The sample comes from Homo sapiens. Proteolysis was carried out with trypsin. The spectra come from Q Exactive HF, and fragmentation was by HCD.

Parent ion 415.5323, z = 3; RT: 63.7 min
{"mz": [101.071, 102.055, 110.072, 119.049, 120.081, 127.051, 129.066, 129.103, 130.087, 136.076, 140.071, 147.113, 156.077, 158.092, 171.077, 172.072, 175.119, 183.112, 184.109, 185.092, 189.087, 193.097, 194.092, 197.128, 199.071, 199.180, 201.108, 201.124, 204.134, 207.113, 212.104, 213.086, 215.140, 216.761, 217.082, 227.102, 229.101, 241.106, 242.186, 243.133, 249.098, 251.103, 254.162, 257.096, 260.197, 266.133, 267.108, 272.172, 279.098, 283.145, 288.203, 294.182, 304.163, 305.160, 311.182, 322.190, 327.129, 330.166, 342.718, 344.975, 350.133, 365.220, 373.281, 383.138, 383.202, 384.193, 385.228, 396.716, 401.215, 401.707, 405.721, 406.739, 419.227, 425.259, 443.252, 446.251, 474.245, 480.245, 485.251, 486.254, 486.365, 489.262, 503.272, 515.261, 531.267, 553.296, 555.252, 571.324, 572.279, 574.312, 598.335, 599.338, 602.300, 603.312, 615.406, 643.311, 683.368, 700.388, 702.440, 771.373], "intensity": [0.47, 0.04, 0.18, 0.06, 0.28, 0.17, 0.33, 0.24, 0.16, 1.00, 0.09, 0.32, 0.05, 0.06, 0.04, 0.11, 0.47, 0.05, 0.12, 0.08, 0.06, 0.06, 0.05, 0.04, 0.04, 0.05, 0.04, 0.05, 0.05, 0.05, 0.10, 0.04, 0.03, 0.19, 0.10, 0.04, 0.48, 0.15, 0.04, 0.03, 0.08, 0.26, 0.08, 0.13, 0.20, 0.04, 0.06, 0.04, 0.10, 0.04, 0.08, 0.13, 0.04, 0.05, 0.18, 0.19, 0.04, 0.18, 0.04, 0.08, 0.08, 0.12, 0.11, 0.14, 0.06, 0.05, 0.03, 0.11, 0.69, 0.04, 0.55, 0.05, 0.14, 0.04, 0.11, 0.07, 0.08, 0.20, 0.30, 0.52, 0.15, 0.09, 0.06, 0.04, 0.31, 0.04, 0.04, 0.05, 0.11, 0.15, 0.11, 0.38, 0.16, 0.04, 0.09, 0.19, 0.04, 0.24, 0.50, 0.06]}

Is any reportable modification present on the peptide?
No reportable modification.

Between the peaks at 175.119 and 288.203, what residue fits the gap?
Observed difference: 113.084. Matching residue: leucine or isoleucine (L/I). Residue mass: 113.084.

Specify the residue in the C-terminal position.
Arginine (R).

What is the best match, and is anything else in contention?
DYEHQFHLR (very strong, 99%)

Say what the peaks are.
y1 = 175.119; y2 = 288.203; y3 = 425.259; y5 = 700.388; y6++ = 419.227; b2 = 279.098; y1-NH3 = 158.092; y5-NH3 = 683.368; a2 = 251.103; imm. Q = 101.071; imm. E = 102.055; imm. H = 110.072; imm. F = 120.081; imm. Y = 136.076
Likely also present: RPGYGAYDAFK (3+, m/z 415.54): y1 = 147.113; b2 = 254.162; y2 = 294.182; b3 = 311.182; y3 = 365.220; b4 = 474.245; y4 = 480.245; b5 = 531.267; y5 = 643.311; y7 = 771.373